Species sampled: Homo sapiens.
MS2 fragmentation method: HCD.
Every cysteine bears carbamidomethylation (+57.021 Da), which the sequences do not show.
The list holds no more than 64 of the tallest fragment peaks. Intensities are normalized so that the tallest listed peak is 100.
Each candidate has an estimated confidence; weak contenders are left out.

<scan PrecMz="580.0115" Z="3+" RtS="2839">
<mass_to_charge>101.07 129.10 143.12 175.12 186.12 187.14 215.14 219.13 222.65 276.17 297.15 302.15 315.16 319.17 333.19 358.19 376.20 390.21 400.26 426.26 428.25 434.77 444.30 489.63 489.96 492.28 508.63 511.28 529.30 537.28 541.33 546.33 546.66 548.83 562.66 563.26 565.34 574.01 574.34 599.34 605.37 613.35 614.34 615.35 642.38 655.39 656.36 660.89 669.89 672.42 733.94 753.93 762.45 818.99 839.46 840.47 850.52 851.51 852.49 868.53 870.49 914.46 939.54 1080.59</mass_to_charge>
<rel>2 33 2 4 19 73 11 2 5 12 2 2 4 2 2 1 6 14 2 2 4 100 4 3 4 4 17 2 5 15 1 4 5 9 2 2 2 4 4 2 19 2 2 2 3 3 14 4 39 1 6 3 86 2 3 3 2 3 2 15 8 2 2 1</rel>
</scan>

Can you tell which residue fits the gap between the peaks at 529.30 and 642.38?
Spacing 113.08 -> leucine or isoleucine (L/I), residue mass 113.08.

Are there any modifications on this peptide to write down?
None to report.

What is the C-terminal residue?
R, that is, arginine.

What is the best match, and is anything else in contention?
1) TIGKEIIDPVLDRIR	99%

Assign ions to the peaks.
y1 = 175.12; int GK = 186.12; a2 = 187.14; b2 = 215.14; y3^2+ = 222.65; int GKE-H2O = 297.15; int GKE = 315.16; b4 = 400.26; y7-NH3^2+ = 426.26; int IGKE = 428.25; y7^2+ = 434.77; y3 = 444.30; y12^3+ = 489.63; y12^3+ isotope = 489.96; y8^2+ = 492.28; y13^3+ = 508.63; b5-H2O = 511.28; b5 = 529.30; y14^3+ = 546.33; y14^3+ isotope = 546.66; y9^2+ = 548.83; prec-H2O^3+ = 574.01; prec-H2O^3+ isotope = 574.34; y10^2+ = 605.37; b6 = 642.38; y5-NH3 = 655.39; y11-H2O^2+ = 660.89; y11^2+ = 669.89; y5 = 672.42; y12^2+ = 733.94; y13-NH3^2+ = 753.93; y13^2+ = 762.45; y14^2+ = 818.99; y7-H2O = 850.52; y7-NH3 = 851.51; y7 = 868.53; b8 = 870.49